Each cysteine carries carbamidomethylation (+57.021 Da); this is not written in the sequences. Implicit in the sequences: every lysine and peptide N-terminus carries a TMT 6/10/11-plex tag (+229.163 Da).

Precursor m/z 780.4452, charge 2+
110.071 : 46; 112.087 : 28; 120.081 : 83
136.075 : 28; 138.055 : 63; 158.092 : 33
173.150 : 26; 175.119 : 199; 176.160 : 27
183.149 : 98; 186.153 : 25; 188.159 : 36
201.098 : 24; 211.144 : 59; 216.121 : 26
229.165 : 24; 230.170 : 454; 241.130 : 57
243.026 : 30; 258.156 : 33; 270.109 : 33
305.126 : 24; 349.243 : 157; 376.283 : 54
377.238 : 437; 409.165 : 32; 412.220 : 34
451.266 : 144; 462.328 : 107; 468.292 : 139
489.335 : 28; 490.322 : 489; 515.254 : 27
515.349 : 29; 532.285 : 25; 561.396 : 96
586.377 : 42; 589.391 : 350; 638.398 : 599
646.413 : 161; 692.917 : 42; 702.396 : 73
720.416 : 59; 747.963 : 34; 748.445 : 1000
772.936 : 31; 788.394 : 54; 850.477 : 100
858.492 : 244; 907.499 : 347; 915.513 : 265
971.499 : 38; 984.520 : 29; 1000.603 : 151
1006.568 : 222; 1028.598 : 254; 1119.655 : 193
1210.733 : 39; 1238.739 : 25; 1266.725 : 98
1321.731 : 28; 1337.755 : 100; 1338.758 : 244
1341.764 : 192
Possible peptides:
1. FLVGPDGIPIM(+15.99)R (99%)
Calculated mass: 1558.8744 Da
Mass error: +0.9 ppm
Intensity explained: 77%
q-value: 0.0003
Protein: Glutathione peroxidase 3 (GPX3, P22352)
Location: 186-197
Organism: Homo sapiens
Neutral mass: 1558.876 Da
Marked peaks: 112.09 [imm R-NH3]; 120.08 [imm F]; 158.09 [y(1)-NH3]; 175.12 [y(1)]; 230.17 [tag ion]; 258.16 [y(2)-CH4SO]; 270.11 [int(GPD)]; 305.13 [y(2)-NH3]; 349.24 [a(1)]; 377.24 [b(1)]; 462.33 [a(2)]; 468.29 [y(4)-CH4SO]; 490.32 [b(2)]; 532.29 [y(4)]; 561.40 [a(3)]; 589.39 [b(3)]; 638.40 [y(6)-CH4SO]; 646.41 [b(4)]; 702.40 [y(6)]; 748.45 [prec-CH4SO++]; 850.48 [y(8)-CH4SO]; 858.49 [b(6)]; 907.50 [y(9)-CH4SO]; 915.51 [b(7)]; 971.50 [y(9)]; 1000.60 [a(8)]; 1006.57 [y(10)-CH4SO]; 1028.60 [b(8)]; 1119.66 [y(11)-CH4SO]; 1210.73 [a(10)]; 1238.74 [b(10)]

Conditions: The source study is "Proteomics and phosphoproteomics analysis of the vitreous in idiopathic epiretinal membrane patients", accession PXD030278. The biological material was derived from Homo sapiens. Sample conditions: material: vitreous humor. The proteins underwent trypsin digestion. Instrument = Orbitrap Exploris 480; fragmentation = HCD.